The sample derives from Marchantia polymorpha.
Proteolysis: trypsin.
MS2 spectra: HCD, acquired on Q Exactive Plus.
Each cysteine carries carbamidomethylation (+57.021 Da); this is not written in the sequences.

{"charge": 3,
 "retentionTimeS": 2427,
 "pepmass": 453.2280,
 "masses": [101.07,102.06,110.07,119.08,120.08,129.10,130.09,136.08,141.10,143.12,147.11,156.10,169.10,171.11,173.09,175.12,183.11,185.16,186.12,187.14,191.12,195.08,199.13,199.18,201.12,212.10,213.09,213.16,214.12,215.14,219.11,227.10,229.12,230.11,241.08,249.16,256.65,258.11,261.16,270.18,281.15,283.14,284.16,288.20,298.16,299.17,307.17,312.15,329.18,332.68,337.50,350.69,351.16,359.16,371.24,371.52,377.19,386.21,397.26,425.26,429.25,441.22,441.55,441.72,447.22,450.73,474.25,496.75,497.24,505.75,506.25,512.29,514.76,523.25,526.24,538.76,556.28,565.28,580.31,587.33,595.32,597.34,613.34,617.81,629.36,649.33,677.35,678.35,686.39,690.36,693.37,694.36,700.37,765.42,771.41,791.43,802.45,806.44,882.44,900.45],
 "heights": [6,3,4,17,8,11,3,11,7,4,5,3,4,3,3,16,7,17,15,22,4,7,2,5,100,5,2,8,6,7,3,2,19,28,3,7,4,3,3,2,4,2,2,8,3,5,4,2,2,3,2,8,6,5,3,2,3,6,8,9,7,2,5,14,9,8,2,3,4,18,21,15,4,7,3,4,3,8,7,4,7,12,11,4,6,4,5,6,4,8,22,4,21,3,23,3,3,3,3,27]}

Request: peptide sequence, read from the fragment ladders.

The precursor at m/z 453.2280, charge 3+, has a neutral mass of 1356.662 Da.

y series | from C-terminus | start H2O + H+ (19.018):
y1 175.12: +156.10 = R
y2 288.20: +113.08 = L/I
y3 425.26: +137.06 = H
y4 512.29: +87.03 = S
y5 613.34: +101.05 = T
y6 700.37: +87.03 = S
y7 771.41: +71.04 = A
y8 900.45: +129.04 = E
Delta mass, final y ion to intact peptide (MH+): 457.22 = a stretch that the mass alone does not identify

That gives [gap 457.22]EASTSHLR; these steps do not settle the rest. L = Leu or Ile.

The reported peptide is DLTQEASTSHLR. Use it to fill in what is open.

457.22 Da is DLTQ, whose residues add up to 457.217.
The peptide's calculated mass is 1356.663 Da.

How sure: very strong
Peaks accounted for: immonium Q 101.07 | immonium E 102.06 | immonium H 110.07 | y(1) 175.12 | int. LT-CO 187.14 | a(2) 201.12 | int. TQ-H2O 212.10 | int. LT 215.14 | b(2) 229.12 | int. TQ 230.11 | y(4)^2 256.65 | int. QE 258.11 | y(2) 288.20 | y(5)^2 307.17 | b(3)-H2O 312.15 | y(6)^2 350.69 | int. TQE 359.16 | y(10)^3 377.19 | y(7)^2 386.21 | y(3) 425.26 | y(8)-H2O^2 441.72 | precursor-H2O^3 447.22 | y(8)^2 450.73 | y(9)-H2O^2 505.75 | y(9)-NH3^2 506.25 | y(4) 512.29 | y(9)^2 514.76 | y(10)-H2O^2 556.28 | y(10)^2 565.28 | y(5) 613.34 | y(6) 700.37 | y(7) 771.41 | y(8)-H2O 882.44 | y(8) 900.45